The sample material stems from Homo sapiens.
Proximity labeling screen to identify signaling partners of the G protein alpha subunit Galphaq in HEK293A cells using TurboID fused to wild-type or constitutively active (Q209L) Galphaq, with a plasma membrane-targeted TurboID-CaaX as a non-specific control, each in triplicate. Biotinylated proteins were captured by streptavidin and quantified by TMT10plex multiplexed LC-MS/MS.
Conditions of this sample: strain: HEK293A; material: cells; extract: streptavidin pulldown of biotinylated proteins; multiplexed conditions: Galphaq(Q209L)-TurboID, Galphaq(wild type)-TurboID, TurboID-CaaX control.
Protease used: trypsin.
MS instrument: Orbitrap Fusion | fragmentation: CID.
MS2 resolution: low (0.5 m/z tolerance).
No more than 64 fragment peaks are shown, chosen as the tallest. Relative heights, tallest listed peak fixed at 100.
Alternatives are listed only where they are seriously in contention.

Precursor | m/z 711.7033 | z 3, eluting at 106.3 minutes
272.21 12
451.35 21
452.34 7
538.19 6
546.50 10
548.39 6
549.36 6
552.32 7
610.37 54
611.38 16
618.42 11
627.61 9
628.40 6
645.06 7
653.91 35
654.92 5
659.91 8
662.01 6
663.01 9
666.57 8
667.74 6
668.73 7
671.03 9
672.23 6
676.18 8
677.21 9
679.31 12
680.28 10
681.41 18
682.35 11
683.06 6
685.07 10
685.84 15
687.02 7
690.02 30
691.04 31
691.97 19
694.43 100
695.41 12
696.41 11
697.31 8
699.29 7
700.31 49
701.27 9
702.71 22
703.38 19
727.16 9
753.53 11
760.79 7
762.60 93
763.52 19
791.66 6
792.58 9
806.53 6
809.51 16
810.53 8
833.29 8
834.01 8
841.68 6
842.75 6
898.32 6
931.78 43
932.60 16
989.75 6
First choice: [TMTpro]-LMSENTEGSAQAPQLPR
Confidence in the match: fairly confident
Could also be: nothing close
Mods: a TMTpro tag on the N-terminus
Share of listed intensity explained: 38%
Bond coverage: 6 of 16
Protein match: Mitogen-activated protein kinase kinase kinase kinase 5 (MAP4K5, Q9Y4K4)
Protein positions: 455-471
Order not fixed by the main ion series: L1-M2, S3-E4, N5-A10, P13-L15, P16-R17
Fragment ions: y2 at 272.21, b2 at 549.36, y5 at 610.37, y5 M+1 at 611.38, b3-H2O or b9-H2O^2 at 618.42, b9^2 or y12^2 at 627.61, b10-H2O^2 at 653.91, b10^2 at 663.01, y6 at 681.41, y6 M+1 at 682.35, y13^2 at 685.07, b11^2 at 727.16, b12-H2O^2 at 753.53, b12^2 at 762.60, y7 at 809.51, y7 M+1 at 810.53, b15^2 at 931.78